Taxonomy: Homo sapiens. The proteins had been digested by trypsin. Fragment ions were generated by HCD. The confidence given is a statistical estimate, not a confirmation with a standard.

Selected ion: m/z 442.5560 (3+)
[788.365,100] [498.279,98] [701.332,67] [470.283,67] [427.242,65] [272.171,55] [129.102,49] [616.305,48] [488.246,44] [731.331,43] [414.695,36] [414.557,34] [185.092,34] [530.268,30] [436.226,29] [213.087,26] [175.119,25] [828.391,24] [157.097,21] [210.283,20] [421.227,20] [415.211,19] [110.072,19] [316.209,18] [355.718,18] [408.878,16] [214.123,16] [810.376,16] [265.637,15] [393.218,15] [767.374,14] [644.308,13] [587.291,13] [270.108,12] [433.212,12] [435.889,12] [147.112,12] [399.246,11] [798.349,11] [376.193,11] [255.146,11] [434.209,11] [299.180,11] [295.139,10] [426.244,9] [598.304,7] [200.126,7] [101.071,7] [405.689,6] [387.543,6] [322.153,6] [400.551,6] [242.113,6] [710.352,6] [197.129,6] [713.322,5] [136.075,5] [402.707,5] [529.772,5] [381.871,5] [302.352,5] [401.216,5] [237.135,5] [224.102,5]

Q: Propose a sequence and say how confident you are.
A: RAAQAPDGASEPR (99%)

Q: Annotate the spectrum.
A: 101.071 [immonium Q], 175.119 [y1], 214.123 [b4++], 255.146 [y2-NH3], 270.108 [PDG internal], 272.171 [y2], 299.180 [b3], 399.246 [a4], 401.216 [y3], 405.689 [y8-H2O++], 414.695 [y8++], 427.242 [b4], 470.283 [a5], 488.246 [y4], 498.279 [b5], 598.304 [y6-H2O], 616.305 [y6], 710.352 [b7], 713.322 [y7-H2O], 731.331 [y7], 767.374 [b8], 810.376 [y8-H2O], 828.391 [y8]

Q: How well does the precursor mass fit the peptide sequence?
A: -1.7 ppm, based on a calculated m/z of 442.5567.

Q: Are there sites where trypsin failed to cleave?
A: 1 skipped, after R1.

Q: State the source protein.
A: Breakpoint cluster region protein (BCR, P11274), residues 79 to 91.

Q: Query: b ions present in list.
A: b3, b4, b5, b7 and b8.